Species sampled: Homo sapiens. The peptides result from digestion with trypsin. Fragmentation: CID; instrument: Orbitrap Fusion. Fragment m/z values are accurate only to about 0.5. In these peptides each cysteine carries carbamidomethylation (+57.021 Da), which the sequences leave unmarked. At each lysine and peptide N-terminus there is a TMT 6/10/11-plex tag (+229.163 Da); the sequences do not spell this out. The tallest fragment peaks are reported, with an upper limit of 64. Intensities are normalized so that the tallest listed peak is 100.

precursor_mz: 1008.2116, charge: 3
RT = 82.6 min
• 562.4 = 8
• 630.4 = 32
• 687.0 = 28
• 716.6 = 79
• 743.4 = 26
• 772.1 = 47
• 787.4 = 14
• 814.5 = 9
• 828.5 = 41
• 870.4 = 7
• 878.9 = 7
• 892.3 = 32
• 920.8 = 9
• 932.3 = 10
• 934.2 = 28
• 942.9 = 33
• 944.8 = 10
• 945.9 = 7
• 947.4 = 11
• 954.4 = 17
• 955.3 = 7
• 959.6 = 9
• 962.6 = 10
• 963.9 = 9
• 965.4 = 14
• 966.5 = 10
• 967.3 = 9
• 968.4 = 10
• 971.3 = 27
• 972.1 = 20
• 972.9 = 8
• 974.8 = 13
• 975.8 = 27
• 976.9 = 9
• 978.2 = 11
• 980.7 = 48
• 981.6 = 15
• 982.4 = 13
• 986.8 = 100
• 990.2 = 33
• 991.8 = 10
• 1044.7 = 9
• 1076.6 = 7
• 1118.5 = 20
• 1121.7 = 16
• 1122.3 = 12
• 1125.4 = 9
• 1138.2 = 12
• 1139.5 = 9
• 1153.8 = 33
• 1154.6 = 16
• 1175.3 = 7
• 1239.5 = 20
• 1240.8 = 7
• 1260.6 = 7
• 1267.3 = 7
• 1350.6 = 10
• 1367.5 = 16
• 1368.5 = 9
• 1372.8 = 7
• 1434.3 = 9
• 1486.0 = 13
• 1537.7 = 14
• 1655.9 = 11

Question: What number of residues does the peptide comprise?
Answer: 22 residues in total.

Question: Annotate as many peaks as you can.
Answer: 716.6 y(4) | 772.1 b(11)++ | 828.5 b(12)++ | 1153.8 b(18)++ | 942.9 b(14)++ | 892.3 b(13)++ | 630.4 b(8)++ | 934.2 y(6) or b(14)-H2O++ | 687.0 b(9)++ | 743.4 b(3)-H2O or b(10)++ | 1118.5 b(17)++ | 1239.5 y(9) | 1367.5 y(10) | 1537.7 y(12) | 787.4 y(5) | 1486.0 b(10) | 1138.2 y(8) | 1655.9 b(12) | 1350.6 y(10)-NH3 | 962.6 b(15)-H2O++ | 1368.5 y(10) isotope | 1372.8 b(9) | 1267.3 b(20)++ | 1175.3 y(20)++

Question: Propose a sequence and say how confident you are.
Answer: KSSPGTQDLLGIQTGM[+15.9949]M[+15.9949]APENK [near certain, 99%]